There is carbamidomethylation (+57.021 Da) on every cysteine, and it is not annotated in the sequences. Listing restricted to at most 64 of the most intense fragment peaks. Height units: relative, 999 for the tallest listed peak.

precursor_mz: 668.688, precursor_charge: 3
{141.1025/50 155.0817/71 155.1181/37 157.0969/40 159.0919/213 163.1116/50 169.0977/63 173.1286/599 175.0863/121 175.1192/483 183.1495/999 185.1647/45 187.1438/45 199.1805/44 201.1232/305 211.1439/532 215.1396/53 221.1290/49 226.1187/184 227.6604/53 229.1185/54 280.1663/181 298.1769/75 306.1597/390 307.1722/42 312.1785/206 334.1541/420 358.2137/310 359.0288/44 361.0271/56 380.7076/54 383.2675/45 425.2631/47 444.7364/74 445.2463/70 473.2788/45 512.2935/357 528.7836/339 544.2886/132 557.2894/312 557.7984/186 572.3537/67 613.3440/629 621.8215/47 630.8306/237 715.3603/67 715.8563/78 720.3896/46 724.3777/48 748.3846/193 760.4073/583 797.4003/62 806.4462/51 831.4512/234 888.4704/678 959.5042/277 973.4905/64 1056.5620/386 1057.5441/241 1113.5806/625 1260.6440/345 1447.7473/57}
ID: LSPIFWFGPAGAFTSLHR
ID confidence: 99%
Also possible: n/a
Modifications: none; Calculated mass: 2003.0418 Da; Cleavages seen: 15 of 17; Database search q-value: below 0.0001; Source protein: JmjC domain protein (MXAN_4409, Q1D443); Location: 138-155; Neutral mass: 2003.042 Da; Order taken from the database: L1-S2, F5-W6
Assigned peaks:
{141.1025/50[PA-CO internal] 155.0817/71[GP internal] 155.1181/37[unassigned] 157.0969/40[unassigned] 159.0919/213[imm(W)] 163.1116/50[unassigned] 169.0977/63[PA internal] 173.1286/599[a2] 175.0863/121[unassigned] 175.1192/483[y1] 183.1495/999[PI-CO internal] 185.1647/45[unassigned] 187.1438/45[unassigned] 199.1805/44[unassigned] 201.1232/305[b2] 211.1439/532[PI internal] 215.1396/53[unassigned] 221.1290/49[unassigned] 226.1187/184[GPA internal] 227.6604/53[unassigned] 229.1185/54[unassigned] 280.1663/181[b3-H2O] 298.1769/75[b3] 306.1597/390[FW-CO internal] 307.1722/42[y5++] 312.1785/206[y2] 334.1541/420[FW internal] 358.2137/310[PIF internal] 359.0288/44[unassigned] 361.0271/56[unassigned] 380.7076/54[y6++] 383.2675/45[unassigned] 425.2631/47[y3] 444.7364/74[y8++] 445.2463/70[SPIF internal] 473.2788/45[unassigned] 512.2935/357[y4] 528.7836/339[y10++] 544.2886/132[PIFW internal] 557.2894/312[y11++] 557.7984/186[unassigned] 572.3537/67[unassigned] 613.3440/629[y5] 621.8215/47[y12-H2O++] 630.8306/237[y12++] 715.3603/67[y13-NH3++] 715.8563/78[y13-NH3++ M+1] 720.3896/46[unassigned] 724.3777/48[unassigned] 748.3846/193[PIFWFG internal] 760.4073/583[y6] 797.4003/62[y14++] 806.4462/51[unassigned] 831.4512/234[y7] 888.4704/678[y8] 959.5042/277[y9] 973.4905/64[unassigned] 1056.5620/386[y10] 1057.5441/241[unassigned] 1113.5806/625[y11] 1260.6440/345[y12] 1447.7473/57[unassigned]}

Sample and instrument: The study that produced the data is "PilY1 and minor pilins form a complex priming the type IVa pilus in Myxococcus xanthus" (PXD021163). Source organism: Myxococcus xanthus DK 1622. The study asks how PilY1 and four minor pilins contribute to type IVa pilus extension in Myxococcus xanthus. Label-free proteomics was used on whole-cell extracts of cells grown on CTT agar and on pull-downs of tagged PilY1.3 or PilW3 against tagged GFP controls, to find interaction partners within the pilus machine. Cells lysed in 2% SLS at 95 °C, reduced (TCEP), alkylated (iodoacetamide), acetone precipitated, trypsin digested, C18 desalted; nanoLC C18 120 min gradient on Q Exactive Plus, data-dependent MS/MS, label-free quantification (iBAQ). The sample: strain: DK1622 derivative. Protease: trypsin.